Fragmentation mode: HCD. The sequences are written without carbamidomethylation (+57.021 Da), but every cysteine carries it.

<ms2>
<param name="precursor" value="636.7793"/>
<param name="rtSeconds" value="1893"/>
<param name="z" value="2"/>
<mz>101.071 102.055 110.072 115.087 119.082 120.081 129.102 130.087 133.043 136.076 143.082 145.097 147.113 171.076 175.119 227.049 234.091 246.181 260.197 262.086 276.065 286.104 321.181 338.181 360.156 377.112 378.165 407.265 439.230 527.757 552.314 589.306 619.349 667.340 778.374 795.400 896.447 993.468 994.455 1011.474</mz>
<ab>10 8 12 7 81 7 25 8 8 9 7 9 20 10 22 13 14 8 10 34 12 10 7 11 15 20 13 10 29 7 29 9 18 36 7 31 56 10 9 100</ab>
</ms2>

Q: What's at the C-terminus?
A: Arginine, i.e. R.

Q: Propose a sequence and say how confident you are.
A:
1) TCDTQN[Deamidated]ITYR	99%

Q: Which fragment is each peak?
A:
* 1011.47 = y8
* 896.45 = y7
* 667.34 = y5
* 262.09 = b2
* 795.40 = y6
* 439.23 = y3
* 552.31 = y4
* 175.12 = y1
* 377.11 = b3
* 234.09 = a2
* 276.07 = internal CD
* 338.18 = y2
* 993.47 = y8-H2O
* 101.07 = Q immonium
* 136.08 = Y immonium
* 994.46 = y8-NH3
* 133.04 = C(cam) immonium
* 778.37 = y6-NH3